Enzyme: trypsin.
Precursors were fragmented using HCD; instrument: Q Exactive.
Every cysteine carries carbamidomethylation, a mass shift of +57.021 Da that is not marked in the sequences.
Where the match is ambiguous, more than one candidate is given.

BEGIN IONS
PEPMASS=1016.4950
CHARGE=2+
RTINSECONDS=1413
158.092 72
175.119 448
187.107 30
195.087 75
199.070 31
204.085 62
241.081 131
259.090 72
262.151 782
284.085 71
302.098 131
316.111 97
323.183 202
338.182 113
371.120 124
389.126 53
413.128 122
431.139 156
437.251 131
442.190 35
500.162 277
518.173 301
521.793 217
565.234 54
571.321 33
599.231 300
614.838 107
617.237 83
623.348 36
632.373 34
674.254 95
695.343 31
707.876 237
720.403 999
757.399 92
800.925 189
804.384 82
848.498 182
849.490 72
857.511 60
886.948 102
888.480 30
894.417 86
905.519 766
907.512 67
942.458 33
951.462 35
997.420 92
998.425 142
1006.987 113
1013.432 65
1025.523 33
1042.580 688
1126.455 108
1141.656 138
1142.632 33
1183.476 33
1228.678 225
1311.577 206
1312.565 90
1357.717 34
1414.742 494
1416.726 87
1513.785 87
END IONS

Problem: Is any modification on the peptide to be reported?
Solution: Yep: carbamylation on the N-terminus.

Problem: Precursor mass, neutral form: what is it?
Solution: (m/z − 1.00728) × 2 = 2030.975 Da.

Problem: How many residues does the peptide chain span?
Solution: It contains 19 residues.

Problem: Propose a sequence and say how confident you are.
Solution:
  [+43.0058]-SEGDSVGESVHGKPSVVYR | 85%

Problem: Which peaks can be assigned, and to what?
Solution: y1-NH3+ = 158.09 | y1+ = 175.12 | internal SV = 187.11 | internal HG = 195.09 | internal EGD-H2O = 284.09 | internal EGD = 302.10 | internal HGK = 323.18 | y2+ = 338.18 | y3+ = 437.25 | y9++ = 521.79 | y10++ = 571.32 | y11++ = 614.84 | y5+ = 623.35 | y13++ = 707.88 | y6+ = 720.40 | y15++ = 800.93 | y7+ = 848.50 | y17++ = 886.95 | y8+ = 905.52 | y18-H2O++ = 942.46 | y18++ = 951.46 | y9+ = 1042.58 | y10+ = 1141.66 | y11+ = 1228.68 | b13+ = 1312.57 | y12+ = 1357.72 | y13+ = 1414.74

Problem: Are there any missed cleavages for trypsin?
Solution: It has none.

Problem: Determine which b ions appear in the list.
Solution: b13.

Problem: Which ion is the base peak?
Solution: m/z 720.403: y6+, the last 6 residues (PSVVYR), charge 1+.

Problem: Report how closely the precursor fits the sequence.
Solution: The theoretical value, m/z 1016.4901, yields a relative error of +4.8 ppm.